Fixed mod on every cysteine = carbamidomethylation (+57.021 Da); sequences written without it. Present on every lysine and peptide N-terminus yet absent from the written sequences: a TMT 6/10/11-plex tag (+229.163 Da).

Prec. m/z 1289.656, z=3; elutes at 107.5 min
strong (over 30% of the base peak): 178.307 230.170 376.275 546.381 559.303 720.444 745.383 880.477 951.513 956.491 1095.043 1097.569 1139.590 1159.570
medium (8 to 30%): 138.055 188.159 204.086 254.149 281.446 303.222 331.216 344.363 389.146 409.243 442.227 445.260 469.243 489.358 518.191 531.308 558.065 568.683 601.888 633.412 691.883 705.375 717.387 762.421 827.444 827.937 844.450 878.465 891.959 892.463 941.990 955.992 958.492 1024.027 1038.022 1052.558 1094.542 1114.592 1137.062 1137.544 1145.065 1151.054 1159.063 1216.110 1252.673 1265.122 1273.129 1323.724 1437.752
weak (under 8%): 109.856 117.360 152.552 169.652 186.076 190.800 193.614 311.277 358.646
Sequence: TNNWVNRPPTLMEQYNEINAISTACSSGLK
Estimated confidence: 99%
Chemical formula: C161[13C]8H270N44[15N]2O53S2; Calculated mass: 3865.9497 Da; Matched intensity: 65%; Source protein: Aminopeptidase N (Anpep, P97449); Species: Mus musculus; Neutral mass: 3865.946 Da
Fragment ions: 376.275 -> y1 | 489.358 -> y2 | 546.381 -> y3 | 633.412 -> y4 | 720.444 -> y5 | 880.477 -> y6 | 951.513 -> y7 | 1052.558 -> y8 | 1139.590 -> y9 | 1252.673 -> y10 | 1437.752 -> y12 | 331.216 -> b1 | 445.260 -> b2 | 559.303 -> b3 | 745.383 -> b4 | 844.450 -> b5 | 958.492 -> b6 | 1114.592 -> b7 | 705.375 -> b10++ | 827.444 -> b12++ | 891.959 -> b13++ | 955.992 -> b14++ | 1094.542 -> b16++ | 1159.063 -> b17++ | 1097.569 -> b7-NH3 | 303.222 -> a1 | 531.308 -> a3 | 717.387 -> a4 | 389.146 -> internal-MEQ | 409.243 -> internal-PPTL | 230.170 -> cleaved tag | 892.463 -> b13++ M+1 | 956.491 -> b14++ M+1 | 1095.043 -> b16++ M+1

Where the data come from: The sample was sourced from Mus musculus. Conditions of this sample: material: jejunal tissue. The digest was prepared with trypsin. Acquired on Orbitrap Fusion Lumos with HCD.